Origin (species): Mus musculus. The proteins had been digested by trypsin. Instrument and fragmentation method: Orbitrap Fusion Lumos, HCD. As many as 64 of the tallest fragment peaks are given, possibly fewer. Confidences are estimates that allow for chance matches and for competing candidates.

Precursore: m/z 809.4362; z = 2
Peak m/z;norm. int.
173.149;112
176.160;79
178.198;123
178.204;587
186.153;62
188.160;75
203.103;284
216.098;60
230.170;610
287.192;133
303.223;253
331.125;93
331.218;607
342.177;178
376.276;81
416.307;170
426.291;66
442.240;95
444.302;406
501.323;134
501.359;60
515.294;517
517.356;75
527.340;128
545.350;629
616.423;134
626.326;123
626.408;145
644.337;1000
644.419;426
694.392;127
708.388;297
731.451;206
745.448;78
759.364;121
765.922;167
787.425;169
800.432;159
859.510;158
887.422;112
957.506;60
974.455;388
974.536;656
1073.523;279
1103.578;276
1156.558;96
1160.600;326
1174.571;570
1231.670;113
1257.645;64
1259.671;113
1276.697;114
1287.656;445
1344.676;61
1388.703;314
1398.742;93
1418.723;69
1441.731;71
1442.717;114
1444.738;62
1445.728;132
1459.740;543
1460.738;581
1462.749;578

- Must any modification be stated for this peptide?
  Yes, the peptide bears a TMT 6/10/11-plex tag on the N-terminus.

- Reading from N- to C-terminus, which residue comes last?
  S, serine.

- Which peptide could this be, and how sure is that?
  [+229.1629]-TITVSQDEGVRPS
Estimated confidence: confident, 99%
Runners-up: none

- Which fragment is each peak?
  y2 = 203.103, y5 = 515.294, y6 = 644.337, y7 = 759.364, y8 = 887.422, y9 = 974.455, y10 = 1073.523, y11 = 1174.571, y12 = 1287.656, b1 = 331.218, b2 = 444.302, b3 = 545.350, b4 = 644.419, b5 = 731.451, b6 = 859.510, b7 = 974.536, b8 = 1103.578, b9 = 1160.600, b10 = 1259.671, b11^2 = 708.388, y3-NH3 = 342.177, y6-H2O = 626.326, y11-H2O = 1156.558, b2-H2O = 426.291, b3-H2O = 527.340, b4-H2O = 626.408, b7-NH3 = 957.506, b11-NH3 = 1398.742, a1 = 303.223, a2 = 416.307, a3 = 517.356, a4 = 616.423, a10 = 1231.670, precursor-H2O^2 = 800.432, int SQ = 216.098, int SQD = 331.125, int EGVR = 442.240, whole tag = 230.170

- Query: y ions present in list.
  y2, y5, y6, y7, y8, y9, y10, y11 and y12.

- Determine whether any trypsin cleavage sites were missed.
  Missed sites: 0.

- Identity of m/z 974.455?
  Peak at m/z 974.455, assigned y9: the last 9 residues (SQDEGVRPS), charge 1+.